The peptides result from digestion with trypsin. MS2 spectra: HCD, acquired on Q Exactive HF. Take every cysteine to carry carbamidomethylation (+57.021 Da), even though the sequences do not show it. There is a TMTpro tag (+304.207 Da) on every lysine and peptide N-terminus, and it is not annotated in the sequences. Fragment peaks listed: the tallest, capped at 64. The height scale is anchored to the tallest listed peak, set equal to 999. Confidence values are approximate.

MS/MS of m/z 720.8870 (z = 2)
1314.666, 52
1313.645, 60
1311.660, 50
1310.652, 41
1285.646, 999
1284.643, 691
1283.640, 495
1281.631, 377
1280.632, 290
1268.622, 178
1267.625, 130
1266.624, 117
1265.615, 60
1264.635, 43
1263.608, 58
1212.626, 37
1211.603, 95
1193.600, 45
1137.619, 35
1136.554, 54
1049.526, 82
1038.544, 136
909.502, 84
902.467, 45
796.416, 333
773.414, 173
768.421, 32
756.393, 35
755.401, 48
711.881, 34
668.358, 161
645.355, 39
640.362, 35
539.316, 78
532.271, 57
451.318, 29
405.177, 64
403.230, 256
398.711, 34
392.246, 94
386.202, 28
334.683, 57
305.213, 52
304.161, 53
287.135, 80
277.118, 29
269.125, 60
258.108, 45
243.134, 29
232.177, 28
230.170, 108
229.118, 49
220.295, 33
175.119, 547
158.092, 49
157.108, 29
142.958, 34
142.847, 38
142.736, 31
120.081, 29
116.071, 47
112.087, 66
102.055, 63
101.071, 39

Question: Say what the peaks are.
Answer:
- y(1)+ +R, 175.119
- y(2)+ +E, 304.161
- y(3)+ +V, 403.230
- y(4)+ +E, 532.271
- y(5)+ +I, 645.355
- y(6)+ +Q, 773.414
- y(7)+ +E, 902.467
- y(8)+ +F, 1049.526
- b(1)+ +S, 392.246
- b(2)+ +F, 539.316
- b(3)+ +E, 668.358
- b(4)+ +Q, 796.416
- b(5)+ +I, 909.502
- b(6)+ +E, 1038.544
- b(7)+ +V, 1137.619
- y(1)-H2O+, 157.108
- y(1)-NH3+, 158.092
- y(2)-NH3+, 287.135
- y(3)-NH3+, 386.202
- y(6)-H2O+, 755.401
- y(6)-NH3+, 756.393
- a(3)+, 640.362
- a(4)+, 768.421
- p-H2O++, 711.881
- int(FEQ), 405.177
- imm Q, 101.071
- imm E, 102.055
- imm R-NH3, 112.087
- imm F, 120.081
- cleaved tag, 305.213

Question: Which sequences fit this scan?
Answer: SFEQIEVER, probability 99%

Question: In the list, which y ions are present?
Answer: y1, y2, y3, y4, y5, y6, y7 and y8.

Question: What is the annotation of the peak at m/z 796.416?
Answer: At m/z 796.416 the ion is b(4)+, which denotes the first 4 residues (SFEQ), charge 1+.